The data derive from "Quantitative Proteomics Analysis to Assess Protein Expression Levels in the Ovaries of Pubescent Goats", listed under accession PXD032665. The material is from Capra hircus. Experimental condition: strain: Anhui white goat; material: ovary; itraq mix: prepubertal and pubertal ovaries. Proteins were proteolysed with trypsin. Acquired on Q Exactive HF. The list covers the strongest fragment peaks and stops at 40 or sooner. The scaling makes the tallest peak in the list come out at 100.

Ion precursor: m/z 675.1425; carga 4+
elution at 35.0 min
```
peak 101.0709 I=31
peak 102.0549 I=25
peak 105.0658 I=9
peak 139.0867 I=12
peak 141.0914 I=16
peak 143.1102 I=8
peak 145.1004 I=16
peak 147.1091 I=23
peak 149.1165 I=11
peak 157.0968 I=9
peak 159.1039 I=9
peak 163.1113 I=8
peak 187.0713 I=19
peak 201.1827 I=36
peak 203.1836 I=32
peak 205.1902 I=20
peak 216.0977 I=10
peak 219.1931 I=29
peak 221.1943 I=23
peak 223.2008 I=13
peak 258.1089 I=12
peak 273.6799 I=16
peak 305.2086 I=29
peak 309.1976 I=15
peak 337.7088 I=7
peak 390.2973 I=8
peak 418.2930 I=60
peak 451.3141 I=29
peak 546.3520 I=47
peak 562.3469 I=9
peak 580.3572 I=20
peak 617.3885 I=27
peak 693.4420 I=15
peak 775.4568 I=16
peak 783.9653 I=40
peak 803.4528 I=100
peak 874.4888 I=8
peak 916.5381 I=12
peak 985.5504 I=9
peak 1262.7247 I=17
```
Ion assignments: 451.3141 [y1+], 580.3572 [y2+], 693.4420 [y3+], 783.9653 [y8++], 418.2930 [b1+], 546.3520 [b2+], 617.3885 [b3+], 803.4528 [b5+], 916.5381 [b6+], 562.3469 [y2-H2O+], 775.4568 [y8-NH3++], 985.5504 [b7-H2O+], 390.2973 [a1+], 187.0713 [internal GE], 216.0977 [internal SQ], 258.1089 [internal EQ], 874.4888 [internal PSK(itraq8)EQ], 101.0709 [immonium Q], 102.0549 [immonium E], 305.2086 [tag ion]
Peptide candidates:
#1 (itraq8)-IQAGEISQPSK(itraq8)EQLEK(itraq8): confident
Modified residues: an iTRAQ 8-plex tag on the N-terminus, an iTRAQ 8-plex tag on K11 and an iTRAQ 8-plex tag on K16
Chemical formula: C97[13C]21H201N30[15N]3O37
Theoretical neutral mass: 2696.5477 Da
Error: -2.5 ppm
Cleavages seen: 9 of 15
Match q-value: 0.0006
Species: Capra hircus
Order taken from the database: G4-E5, S7-Q8, P9-Q13